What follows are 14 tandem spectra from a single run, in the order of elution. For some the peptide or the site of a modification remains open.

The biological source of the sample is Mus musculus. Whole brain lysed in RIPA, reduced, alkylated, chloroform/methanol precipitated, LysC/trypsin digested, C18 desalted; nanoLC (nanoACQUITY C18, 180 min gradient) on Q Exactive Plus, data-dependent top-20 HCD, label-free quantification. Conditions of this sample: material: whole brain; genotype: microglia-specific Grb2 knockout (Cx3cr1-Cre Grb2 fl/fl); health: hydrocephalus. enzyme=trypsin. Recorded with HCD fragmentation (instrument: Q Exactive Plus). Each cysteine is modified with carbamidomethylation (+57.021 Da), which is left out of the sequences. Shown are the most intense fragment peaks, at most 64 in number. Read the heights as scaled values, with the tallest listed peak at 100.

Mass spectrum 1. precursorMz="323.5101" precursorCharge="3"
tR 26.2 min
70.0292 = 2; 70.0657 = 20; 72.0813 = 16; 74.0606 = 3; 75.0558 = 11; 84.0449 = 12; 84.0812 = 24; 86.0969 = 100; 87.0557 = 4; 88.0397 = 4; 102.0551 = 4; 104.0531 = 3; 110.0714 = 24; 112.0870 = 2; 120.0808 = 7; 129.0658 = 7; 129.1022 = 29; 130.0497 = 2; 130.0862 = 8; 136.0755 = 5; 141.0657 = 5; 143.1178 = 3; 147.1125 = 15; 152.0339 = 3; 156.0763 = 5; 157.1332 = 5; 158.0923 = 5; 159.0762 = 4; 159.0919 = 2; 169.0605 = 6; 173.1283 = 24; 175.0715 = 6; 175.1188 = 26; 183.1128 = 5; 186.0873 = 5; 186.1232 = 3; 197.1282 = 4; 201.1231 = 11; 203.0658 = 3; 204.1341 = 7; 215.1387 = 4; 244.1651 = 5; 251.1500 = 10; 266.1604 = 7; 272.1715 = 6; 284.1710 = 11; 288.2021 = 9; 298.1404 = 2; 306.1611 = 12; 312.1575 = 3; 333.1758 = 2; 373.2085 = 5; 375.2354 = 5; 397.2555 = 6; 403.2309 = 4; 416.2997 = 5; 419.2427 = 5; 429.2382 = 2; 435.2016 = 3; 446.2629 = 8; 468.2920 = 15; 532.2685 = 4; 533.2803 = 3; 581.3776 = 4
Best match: SADNIAHLK
Chance of being right: 75%
Measured neutral mass: 967.508 Da
Explained peaks:
m/z 74.06: y1 2+
m/z 84.08: imm(K-NH3)
m/z 86.10: imm(L/I)
m/z 87.06: imm(N)
m/z 88.04: imm(D)
m/z 110.07: imm(H)
m/z 129.10: y1-H2O
m/z 130.09: y1-NH3
m/z 141.07: b2-H2O
m/z 147.11: y1
m/z 159.08: b2
m/z 397.26: y3
m/z 468.29: y4
m/z 581.38: y5

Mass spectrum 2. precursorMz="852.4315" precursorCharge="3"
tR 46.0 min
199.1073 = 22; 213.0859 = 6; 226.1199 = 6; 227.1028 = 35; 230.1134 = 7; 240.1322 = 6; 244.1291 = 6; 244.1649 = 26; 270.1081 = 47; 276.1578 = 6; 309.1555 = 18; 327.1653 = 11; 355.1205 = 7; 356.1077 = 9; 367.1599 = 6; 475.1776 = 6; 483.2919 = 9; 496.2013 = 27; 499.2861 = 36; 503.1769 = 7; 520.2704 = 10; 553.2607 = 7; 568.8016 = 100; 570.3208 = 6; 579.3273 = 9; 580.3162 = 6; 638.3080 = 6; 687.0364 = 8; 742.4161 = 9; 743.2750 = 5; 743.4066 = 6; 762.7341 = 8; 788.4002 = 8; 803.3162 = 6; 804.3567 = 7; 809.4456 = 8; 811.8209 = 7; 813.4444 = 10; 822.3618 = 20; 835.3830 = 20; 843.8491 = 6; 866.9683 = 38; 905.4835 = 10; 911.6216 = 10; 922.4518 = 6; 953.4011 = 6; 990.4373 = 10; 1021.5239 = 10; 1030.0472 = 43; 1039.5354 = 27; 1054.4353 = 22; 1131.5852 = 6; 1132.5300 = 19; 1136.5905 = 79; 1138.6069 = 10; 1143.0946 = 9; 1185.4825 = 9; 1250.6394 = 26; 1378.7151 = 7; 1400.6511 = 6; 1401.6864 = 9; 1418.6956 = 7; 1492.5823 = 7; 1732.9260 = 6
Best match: GPDPEPTQPGTVKNPPEAATAPASPK at M+1
Chance of being right: 99%
Mods: none
Matched intensity: 74%
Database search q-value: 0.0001
Measured neutral mass: 2554.273 Da (M+1 peak)
Explained peaks:
m/z 199.11: internal PT
m/z 213.09: internal PD
m/z 226.12: internal QP
m/z 227.10: internal PE
m/z 230.11: internal TQ
m/z 240.13: internal APA
m/z 244.13: internal AAT
m/z 244.16: y2
m/z 270.11: b3
m/z 309.16: internal NPP
m/z 327.17: internal PTQ
m/z 367.16: b4
m/z 483.29: internal PGTVK
m/z 496.20: b5
m/z 499.29: y5
m/z 520.27: y11 2+
m/z 553.26: internal PEPTQ
m/z 568.80: y12 2+
m/z 570.32: y6
m/z 742.42: y8
m/z 804.36: b8-H2O
m/z 809.45: y17-H2O 2+
m/z 813.44: y9
m/z 822.36: b8
m/z 866.97: y18 2+
m/z 1021.52: y11-H2O
m/z 1030.05: y21 2+
m/z 1039.54: y11
m/z 1136.59: y12
m/z 1143.09: y23 2+
m/z 1250.64: y13
m/z 1378.72: y14
m/z 1401.69: b14-NH3
m/z 1418.70: b14
m/z 1732.93: y18

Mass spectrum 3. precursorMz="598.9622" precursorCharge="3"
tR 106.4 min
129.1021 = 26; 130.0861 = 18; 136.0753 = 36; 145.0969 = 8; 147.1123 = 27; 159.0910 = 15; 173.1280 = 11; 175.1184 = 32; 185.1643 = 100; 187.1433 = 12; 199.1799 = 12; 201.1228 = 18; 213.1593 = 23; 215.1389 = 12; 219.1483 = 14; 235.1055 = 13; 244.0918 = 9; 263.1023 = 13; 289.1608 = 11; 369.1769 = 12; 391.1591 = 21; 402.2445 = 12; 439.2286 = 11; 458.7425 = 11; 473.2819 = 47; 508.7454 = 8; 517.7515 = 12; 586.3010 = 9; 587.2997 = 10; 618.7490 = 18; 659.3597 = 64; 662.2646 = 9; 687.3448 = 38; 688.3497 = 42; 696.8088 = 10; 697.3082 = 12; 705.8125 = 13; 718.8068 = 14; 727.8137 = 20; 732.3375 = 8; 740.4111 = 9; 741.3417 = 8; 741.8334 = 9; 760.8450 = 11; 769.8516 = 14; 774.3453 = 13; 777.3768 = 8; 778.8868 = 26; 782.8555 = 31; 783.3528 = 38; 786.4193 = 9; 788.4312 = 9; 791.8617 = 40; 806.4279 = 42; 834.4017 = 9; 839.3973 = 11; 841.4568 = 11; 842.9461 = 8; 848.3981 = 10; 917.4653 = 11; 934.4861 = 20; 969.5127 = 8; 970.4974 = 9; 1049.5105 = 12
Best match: VITAFNDGLNHLDSLK, carrying a calcium ion in place of two protons (+37.947 Da) at an undetermined site
Chance of being right: 40%
Measured neutral mass: 1793.865 Da
Explained peaks:
m/z 129.10: y1-H2O
m/z 130.09: y1-NH3
m/z 147.11: y1
m/z 185.16: a2
m/z 213.16: b2
m/z 508.75: y9-H2O 2+
m/z 517.75: y9 2+
m/z 696.81: y12-H2O 2+
m/z 697.31: y12-NH3 2+
m/z 705.81: y12 2+
m/z 732.34: y6-H2O
m/z 741.34: y13 2+
m/z 782.86: y14-H2O 2+
m/z 783.35: y14-NH3 2+
m/z 791.86: y14 2+
m/z 839.40: y15-H2O 2+
m/z 848.40: y15 2+

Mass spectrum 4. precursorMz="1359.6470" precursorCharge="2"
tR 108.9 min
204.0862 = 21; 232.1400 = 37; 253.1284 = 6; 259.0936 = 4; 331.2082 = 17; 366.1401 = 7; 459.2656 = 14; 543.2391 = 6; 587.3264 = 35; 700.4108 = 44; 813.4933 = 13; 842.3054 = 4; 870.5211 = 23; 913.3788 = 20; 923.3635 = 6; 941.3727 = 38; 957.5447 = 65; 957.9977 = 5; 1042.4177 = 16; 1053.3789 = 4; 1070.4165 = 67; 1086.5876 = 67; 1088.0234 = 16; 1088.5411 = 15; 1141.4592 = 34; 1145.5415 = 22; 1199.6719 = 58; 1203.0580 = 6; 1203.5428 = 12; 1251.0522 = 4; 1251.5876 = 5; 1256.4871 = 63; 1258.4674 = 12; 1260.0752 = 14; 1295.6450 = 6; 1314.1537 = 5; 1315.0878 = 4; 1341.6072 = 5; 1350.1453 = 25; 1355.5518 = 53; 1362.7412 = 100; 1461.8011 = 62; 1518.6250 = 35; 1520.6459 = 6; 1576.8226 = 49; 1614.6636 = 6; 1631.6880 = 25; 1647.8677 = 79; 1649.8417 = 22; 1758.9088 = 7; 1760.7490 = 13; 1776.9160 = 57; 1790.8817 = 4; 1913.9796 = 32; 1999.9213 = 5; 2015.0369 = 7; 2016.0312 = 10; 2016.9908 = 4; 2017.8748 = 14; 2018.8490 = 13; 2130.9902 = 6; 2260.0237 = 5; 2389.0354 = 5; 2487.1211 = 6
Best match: VVNDDCTHEADVYIESGIIQQVGR at M+1
Chance of being right: 99%
Mods: only the fixed ones
Matched intensity: 88%
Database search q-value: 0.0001
Measured neutral mass: 2717.279 Da (M+1 peak)
Explained peaks:
m/z 232.14: y2
m/z 331.21: y3
m/z 459.27: y4
m/z 543.24: b5
m/z 587.33: y5
m/z 700.41: y6
m/z 813.49: y7
m/z 870.52: y8
m/z 913.38: a8
m/z 923.36: b8-H2O
m/z 941.37: b8
m/z 957.54: y9
m/z 1042.42: a9
m/z 1053.38: b9-NH3
m/z 1070.42: b9
m/z 1086.59: y10
m/z 1088.02: y19 2+
m/z 1141.46: b10
m/z 1145.54: y20 2+
m/z 1199.67: y11
m/z 1203.06: y21 2+
m/z 1251.05: y22-H2O 2+
m/z 1256.49: b11
m/z 1260.08: y22 2+
m/z 1350.15: precursor-H2O 2+
m/z 1355.55: b12
m/z 1362.74: y12
m/z 1461.80: y13
m/z 1518.63: b13
m/z 1576.82: y14
m/z 1614.66: b14-NH3
m/z 1631.69: b14
m/z 1647.87: y15
m/z 1758.91: y16-H2O
m/z 1760.75: b15
m/z 1776.92: y16
m/z 1913.98: y17
m/z 2015.04: y18
m/z 2016.03: y18 isotope
m/z 2017.87: b18
m/z 2130.99: b19

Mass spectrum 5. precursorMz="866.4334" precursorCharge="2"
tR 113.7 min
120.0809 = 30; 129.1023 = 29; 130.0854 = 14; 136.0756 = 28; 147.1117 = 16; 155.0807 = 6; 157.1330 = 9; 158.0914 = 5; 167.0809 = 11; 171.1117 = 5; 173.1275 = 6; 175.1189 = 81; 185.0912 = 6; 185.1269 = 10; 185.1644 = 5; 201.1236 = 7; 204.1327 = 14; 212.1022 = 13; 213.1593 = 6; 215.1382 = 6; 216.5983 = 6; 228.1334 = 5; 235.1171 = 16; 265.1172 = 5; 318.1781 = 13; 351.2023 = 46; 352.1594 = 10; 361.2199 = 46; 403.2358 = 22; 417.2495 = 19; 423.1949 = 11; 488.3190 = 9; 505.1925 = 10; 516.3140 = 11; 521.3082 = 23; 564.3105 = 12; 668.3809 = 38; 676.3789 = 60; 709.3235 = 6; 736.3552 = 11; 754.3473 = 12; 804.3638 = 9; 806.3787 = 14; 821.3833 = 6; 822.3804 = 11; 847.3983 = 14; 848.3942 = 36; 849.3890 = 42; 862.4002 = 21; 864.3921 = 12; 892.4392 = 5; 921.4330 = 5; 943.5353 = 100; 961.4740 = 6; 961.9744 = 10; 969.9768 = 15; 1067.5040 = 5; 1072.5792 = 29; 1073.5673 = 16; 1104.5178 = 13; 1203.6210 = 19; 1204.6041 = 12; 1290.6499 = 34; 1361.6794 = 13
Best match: AGGPSASMEPGIPFSIGR at M+1
Chance of being right: 90%
Mods: none
Matched intensity: 35%
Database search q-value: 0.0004
Measured neutral mass: 1730.852 Da (M+1 peak)
Explained peaks:
m/z 120.08: imm(F)
m/z 158.09: a3
m/z 175.12: y1
m/z 212.10: internal GGP
m/z 352.16: b5-H2O
m/z 423.19: b6-H2O
m/z 676.38: y6
m/z 943.54: y9
m/z 1072.58: y10
m/z 1203.62: y11
m/z 1290.65: y12
m/z 1361.68: y13

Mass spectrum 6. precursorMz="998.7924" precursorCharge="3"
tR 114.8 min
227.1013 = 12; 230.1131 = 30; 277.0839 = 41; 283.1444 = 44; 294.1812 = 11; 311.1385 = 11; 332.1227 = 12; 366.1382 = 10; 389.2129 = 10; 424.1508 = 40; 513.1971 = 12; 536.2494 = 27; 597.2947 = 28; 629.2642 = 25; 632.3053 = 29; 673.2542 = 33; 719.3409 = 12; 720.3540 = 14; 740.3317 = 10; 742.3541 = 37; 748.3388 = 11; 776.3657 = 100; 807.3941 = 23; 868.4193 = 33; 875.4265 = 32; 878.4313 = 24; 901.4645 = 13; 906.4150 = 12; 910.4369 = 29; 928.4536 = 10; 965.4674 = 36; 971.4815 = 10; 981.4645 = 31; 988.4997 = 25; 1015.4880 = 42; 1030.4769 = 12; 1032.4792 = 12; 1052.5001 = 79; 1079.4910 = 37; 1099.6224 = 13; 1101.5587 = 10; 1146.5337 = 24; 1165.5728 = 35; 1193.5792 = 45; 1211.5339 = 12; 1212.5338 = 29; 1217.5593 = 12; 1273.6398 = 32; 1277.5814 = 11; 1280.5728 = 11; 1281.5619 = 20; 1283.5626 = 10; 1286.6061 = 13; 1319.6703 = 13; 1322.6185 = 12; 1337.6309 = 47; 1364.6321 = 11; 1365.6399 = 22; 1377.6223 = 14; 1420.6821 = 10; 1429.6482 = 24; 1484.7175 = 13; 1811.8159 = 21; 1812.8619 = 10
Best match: M[Oxidation]EFPEQEKFPSSFAEPLDKGEMEFK at M+1
Chance of being right: 90%
Mods: oxidation on M1
Matched intensity: 21%
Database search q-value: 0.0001
Measured neutral mass: 2993.355 Da (M+1 peak)
Explained peaks:
m/z 277.08: b2
m/z 294.18: y2
m/z 424.15: b3
m/z 536.25: y4-H2O
m/z 597.29: y10 2+
m/z 740.33: y6
m/z 868.42: y7
m/z 906.42: y16 2+
m/z 1079.49: y9-NH3
m/z 1193.58: y10
m/z 1211.53: b21-H2O 2+
m/z 1322.62: y11

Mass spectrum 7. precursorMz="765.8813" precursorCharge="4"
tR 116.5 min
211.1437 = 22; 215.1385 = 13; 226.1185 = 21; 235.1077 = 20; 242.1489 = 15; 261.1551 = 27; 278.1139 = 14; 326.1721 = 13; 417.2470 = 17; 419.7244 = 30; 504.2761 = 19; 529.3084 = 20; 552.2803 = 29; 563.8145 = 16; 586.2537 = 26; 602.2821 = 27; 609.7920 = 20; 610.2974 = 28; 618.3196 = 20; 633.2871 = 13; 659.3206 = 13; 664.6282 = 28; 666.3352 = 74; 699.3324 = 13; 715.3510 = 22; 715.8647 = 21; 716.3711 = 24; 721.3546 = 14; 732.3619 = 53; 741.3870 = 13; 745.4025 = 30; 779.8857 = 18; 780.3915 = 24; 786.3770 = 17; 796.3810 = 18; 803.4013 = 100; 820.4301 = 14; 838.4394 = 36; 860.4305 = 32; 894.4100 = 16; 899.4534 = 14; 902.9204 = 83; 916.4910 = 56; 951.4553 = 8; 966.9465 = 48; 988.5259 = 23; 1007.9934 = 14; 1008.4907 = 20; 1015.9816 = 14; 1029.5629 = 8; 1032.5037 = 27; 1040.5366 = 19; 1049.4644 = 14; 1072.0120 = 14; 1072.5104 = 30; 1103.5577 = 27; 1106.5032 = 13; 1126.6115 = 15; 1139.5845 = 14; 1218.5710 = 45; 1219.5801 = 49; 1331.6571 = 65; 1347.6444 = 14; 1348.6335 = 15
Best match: GAPGYSLDQAHHLPIEMDPLIANNSGVNK at M+2
Chance of being right: 85%
Mods: none
Matched intensity: 33%
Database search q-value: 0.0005
Measured neutral mass: 3059.496 Da (M+2 peak)
Explained peaks:
m/z 226.12: b3
m/z 261.16: y2
m/z 326.17: internal DPL
m/z 417.25: y4
m/z 504.28: y5
m/z 563.81: y11 2+
m/z 586.25: internal PIEMD
m/z 618.32: y6
m/z 633.29: internal PGYSLD
m/z 732.36: y7
m/z 786.38: y8-NH3
m/z 803.40: y8
m/z 899.45: y9-NH3
m/z 916.49: y9
m/z 966.95: b18 2+
m/z 1029.56: y10
m/z 1072.01: b20 2+
m/z 1072.51: b20 2+ isotope
m/z 1126.61: y11
m/z 1347.64: b13

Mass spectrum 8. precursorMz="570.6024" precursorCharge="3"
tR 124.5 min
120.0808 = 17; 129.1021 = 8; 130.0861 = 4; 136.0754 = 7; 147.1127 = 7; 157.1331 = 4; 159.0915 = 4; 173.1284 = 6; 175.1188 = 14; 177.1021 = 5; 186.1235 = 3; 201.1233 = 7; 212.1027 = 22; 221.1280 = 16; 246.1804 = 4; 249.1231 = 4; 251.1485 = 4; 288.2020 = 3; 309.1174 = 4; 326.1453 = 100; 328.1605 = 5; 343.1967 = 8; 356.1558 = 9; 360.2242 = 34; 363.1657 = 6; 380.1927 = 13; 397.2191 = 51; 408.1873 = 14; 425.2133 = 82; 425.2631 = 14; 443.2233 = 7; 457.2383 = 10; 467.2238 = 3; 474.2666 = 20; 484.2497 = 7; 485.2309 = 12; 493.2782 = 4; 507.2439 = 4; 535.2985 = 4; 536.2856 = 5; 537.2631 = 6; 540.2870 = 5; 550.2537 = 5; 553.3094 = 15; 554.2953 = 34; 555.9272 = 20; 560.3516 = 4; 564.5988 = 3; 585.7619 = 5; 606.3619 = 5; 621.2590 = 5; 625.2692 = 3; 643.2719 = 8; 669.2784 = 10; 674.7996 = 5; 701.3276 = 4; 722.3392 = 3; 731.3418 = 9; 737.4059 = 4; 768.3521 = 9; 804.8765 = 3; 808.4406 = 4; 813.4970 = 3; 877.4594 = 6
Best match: TFLVWINEEDHLR plus a calcium ion in place of two protons (+37.947 Da), site not determined
Chance of being right: 75%
Measured neutral mass: 1708.785 Da
Explained peaks:
m/z 120.08: imm(F)
m/z 159.09: imm(W)
m/z 175.12: y1
m/z 221.13: a2
m/z 249.12: b2
m/z 288.20: y2
m/z 425.26: y3
m/z 540.29: y4
m/z 564.60: precursor-H2O 3+
m/z 625.27: y9 2+
m/z 674.80: y10 2+
m/z 722.34: y11-H2O 2+
m/z 731.34: y11 2+
m/z 768.35: b12 2+
m/z 804.88: y12 2+

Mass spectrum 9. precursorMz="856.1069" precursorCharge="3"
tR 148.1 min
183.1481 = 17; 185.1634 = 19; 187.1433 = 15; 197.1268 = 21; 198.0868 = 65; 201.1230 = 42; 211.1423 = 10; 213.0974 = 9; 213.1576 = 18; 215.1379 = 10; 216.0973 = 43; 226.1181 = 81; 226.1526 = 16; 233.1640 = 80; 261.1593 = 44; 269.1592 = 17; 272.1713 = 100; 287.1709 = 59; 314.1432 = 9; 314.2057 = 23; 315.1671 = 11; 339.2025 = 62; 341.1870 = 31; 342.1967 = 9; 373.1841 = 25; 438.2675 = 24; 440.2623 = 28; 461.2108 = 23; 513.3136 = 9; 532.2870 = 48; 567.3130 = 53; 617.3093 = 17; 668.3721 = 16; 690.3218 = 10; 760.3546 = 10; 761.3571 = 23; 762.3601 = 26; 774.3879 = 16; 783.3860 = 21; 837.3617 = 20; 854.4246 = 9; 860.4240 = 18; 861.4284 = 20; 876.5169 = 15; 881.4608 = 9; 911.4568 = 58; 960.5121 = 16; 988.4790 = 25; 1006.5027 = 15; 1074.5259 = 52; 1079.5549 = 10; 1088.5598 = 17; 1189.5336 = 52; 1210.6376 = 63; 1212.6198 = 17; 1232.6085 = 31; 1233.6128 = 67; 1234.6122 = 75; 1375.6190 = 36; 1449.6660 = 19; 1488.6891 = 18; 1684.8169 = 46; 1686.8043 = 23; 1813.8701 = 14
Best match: ASGVPQLVEPVLWDYGADLDVHGK at M+1
Chance of being right: 99%
Mods: none
Matched intensity: 38%
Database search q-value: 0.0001
Measured neutral mass: 2565.299 Da (M+1 peak)
Explained peaks:
m/z 198.09: b3-H2O
m/z 216.10: b3
m/z 287.17: a4
m/z 315.17: b4
m/z 339.20: internal PQL
m/z 341.19: y3
m/z 438.27: internal VPQL
m/z 440.26: y4
m/z 567.31: internal PQLVE
m/z 668.37: y6
m/z 783.39: y7
m/z 854.42: y8
m/z 881.46: b9
m/z 911.46: y9
m/z 960.51: b10-H2O
m/z 1074.53: y10
m/z 1189.53: y11
m/z 1375.62: y12
m/z 1488.69: y13
m/z 1684.82: y15
m/z 1813.87: y16

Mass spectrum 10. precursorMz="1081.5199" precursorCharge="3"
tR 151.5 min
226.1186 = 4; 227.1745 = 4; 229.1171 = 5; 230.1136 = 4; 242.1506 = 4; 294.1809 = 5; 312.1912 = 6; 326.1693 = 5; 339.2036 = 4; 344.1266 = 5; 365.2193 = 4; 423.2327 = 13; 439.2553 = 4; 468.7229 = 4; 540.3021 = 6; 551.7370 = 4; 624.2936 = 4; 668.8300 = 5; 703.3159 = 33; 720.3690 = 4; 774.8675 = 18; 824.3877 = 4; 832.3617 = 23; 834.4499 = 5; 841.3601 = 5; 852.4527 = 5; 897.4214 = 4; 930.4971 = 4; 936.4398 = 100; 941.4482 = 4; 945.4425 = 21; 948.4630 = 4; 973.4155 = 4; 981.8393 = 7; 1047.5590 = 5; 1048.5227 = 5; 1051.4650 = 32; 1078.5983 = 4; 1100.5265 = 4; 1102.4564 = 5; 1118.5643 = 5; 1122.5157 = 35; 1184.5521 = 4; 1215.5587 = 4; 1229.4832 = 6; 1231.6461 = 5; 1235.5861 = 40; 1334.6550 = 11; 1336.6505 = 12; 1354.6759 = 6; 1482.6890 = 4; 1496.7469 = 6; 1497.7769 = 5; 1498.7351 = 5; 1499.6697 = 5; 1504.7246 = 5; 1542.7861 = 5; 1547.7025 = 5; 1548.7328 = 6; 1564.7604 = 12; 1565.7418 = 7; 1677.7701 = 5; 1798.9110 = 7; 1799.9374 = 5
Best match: IDPLTLDGLHM[Oxidation]LNDPDMVLADPATEDTFR at M+1
Chance of being right: 85%
Mods: oxidation on M11
Matched intensity: 46%
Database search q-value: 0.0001
Measured neutral mass: 3241.538 Da (M+1 peak)
Explained peaks:
m/z 229.12: b2
m/z 294.18: internal PLT-H2O
m/z 312.19: internal PLT
m/z 326.17: b3
m/z 344.13: internal PDM
m/z 423.23: y3
m/z 439.26: b4
m/z 468.72: y8 2+
m/z 540.30: b5
m/z 936.44: y8
m/z 945.44: b17-H2O 2+
m/z 1051.47: y9
m/z 1235.59: y11
m/z 1334.66: y12
m/z 1564.76: b14
m/z 1677.77: y15

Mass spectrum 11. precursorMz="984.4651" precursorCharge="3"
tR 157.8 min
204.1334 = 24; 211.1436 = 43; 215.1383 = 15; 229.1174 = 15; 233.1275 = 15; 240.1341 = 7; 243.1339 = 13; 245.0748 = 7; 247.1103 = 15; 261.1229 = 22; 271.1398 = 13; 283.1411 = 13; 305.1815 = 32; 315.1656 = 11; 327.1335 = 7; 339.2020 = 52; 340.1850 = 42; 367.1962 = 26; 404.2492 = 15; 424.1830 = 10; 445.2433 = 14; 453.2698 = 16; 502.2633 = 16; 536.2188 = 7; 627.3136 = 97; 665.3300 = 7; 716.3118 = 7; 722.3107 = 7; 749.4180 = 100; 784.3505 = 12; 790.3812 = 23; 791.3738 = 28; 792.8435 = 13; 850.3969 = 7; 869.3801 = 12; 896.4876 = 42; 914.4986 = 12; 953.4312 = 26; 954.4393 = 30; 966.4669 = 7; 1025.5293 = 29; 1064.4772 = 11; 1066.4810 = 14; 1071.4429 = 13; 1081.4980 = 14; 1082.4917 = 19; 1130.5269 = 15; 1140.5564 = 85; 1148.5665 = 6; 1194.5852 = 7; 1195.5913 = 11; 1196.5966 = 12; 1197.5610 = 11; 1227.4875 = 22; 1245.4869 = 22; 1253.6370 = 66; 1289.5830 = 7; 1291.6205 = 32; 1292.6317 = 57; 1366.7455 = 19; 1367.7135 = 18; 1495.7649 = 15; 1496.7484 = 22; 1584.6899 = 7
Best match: M[Oxidation]KESETFSDSSPIEIIDEFPTFVSAK at M+1
Chance of being right: 99%
Mods: oxidation on M1
Matched intensity: 56%
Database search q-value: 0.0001
Measured neutral mass: 2950.373 Da (M+1 peak)
Explained peaks:
m/z 211.14: internal PI
m/z 215.14: internal IE-CO
m/z 229.12: internal ID
m/z 243.13: internal IE
m/z 245.07: internal DE
m/z 305.18: y3
m/z 340.19: internal PIE
m/z 404.25: y4
m/z 445.24: internal PTFV
m/z 453.27: internal PIEI
m/z 536.22: b9 2+
m/z 627.31: y11 2+
m/z 722.31: b6
m/z 749.42: y7
m/z 792.84: b14 2+
m/z 869.38: b7
m/z 896.49: y8
m/z 954.44: b17-H2O 2+
m/z 1025.53: y9
m/z 1071.44: b9
m/z 1140.56: y10
m/z 1227.49: b11-H2O
m/z 1245.49: b11
m/z 1253.64: y11
m/z 1366.75: y12
m/z 1495.76: y13
m/z 1584.69: b14

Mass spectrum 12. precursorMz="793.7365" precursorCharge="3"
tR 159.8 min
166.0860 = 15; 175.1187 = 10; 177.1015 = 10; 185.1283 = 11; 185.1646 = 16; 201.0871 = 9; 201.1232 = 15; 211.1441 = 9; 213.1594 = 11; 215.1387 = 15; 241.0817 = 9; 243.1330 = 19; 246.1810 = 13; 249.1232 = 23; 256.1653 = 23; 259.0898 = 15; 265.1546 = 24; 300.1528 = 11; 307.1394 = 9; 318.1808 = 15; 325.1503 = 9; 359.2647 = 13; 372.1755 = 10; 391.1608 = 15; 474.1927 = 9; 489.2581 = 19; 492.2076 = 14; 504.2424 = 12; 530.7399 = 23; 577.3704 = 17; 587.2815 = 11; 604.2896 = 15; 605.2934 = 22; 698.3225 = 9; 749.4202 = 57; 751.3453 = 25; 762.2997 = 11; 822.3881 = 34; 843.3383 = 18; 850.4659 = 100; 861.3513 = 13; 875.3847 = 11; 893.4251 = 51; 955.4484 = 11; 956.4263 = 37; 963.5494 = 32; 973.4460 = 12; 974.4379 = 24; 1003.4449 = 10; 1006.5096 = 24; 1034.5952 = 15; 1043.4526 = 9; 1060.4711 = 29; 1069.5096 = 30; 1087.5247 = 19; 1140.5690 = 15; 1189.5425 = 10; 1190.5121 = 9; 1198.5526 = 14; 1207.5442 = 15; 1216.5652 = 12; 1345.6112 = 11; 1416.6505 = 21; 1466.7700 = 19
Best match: EFN[Deamidated]GQHFILEEAITGDFALVK
Chance of being right: 80%
Other contenders: EFNGQ[Deamidated]HFILEEAITGDFALVK 15%
Measured neutral mass: 2378.188 Da
Explained peaks under the best match:
m/z 246.18: y2
m/z 249.12: a2
m/z 359.26: y3
m/z 372.18: internal LEE
m/z 391.16: internal GDFA
m/z 577.37: y5
m/z 749.42: y7
m/z 843.34: b7-H2O
m/z 850.47: y8
m/z 861.35: b7
m/z 956.43: b8-H2O
m/z 963.55: y9
m/z 974.44: b8
m/z 1034.60: y10
m/z 1069.51: b9-H2O
m/z 1087.52: b9
m/z 1198.55: b10-H2O
m/z 1216.57: b10
m/z 1345.61: b11
m/z 1416.65: b12

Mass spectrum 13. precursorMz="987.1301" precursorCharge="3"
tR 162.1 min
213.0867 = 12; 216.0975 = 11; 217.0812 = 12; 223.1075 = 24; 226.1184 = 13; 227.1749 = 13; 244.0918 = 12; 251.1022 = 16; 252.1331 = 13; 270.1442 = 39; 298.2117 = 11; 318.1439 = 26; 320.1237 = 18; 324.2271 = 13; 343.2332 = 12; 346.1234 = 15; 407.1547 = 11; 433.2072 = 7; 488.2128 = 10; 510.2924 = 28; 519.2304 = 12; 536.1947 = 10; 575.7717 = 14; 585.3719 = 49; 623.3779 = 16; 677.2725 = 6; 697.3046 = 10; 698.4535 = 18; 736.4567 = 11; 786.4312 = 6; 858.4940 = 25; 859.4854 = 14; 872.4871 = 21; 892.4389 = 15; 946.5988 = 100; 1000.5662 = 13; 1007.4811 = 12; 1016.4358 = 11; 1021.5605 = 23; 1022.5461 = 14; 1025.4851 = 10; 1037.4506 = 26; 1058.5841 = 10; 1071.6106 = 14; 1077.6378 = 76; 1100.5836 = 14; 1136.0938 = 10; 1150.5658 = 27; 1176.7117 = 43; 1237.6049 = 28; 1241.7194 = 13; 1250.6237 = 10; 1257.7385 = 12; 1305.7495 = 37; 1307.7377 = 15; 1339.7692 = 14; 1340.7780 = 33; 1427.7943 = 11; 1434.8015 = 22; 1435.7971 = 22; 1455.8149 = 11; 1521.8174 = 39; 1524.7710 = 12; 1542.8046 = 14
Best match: GEDPQFDQVISSMSSLSEYCLPSILR at M+1
Chance of being right: 85%
Mods: only the fixed ones
Matched intensity: 13%
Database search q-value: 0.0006
Measured neutral mass: 2958.368 Da (M+1 peak)
Explained peaks:
m/z 585.37: y5
m/z 698.45: y6
m/z 858.49: y7
m/z 1016.44: b9
m/z 1021.56: y8
m/z 1237.60: y10
m/z 1524.77: y13

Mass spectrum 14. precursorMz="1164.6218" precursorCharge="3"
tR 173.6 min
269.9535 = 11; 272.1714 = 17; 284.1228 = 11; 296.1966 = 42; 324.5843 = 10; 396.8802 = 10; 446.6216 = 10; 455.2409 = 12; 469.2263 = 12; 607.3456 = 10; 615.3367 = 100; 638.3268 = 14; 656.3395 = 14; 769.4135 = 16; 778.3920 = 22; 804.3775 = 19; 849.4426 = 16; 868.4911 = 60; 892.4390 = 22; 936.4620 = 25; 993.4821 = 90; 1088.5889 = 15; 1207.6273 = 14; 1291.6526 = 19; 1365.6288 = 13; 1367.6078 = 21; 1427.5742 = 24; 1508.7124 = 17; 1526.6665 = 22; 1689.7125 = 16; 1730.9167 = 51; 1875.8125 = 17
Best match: YSTEVLQAPPGFLGSLVPVVVETLGSAYPELEK at M+2
Chance of being right: 90%
Mods: none
Matched intensity: 53%
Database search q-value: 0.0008
Measured neutral mass: 3490.844 Da (M+2 peak)
Explained peaks:
m/z 296.20: internal VPV
m/z 469.23: internal PELE
m/z 615.34: y5
m/z 778.39: y6
m/z 804.38: b7-NH3
m/z 849.44: y7
m/z 892.44: b8
m/z 936.46: y8
m/z 993.48: y9
m/z 1207.63: y11
m/z 1730.92: y16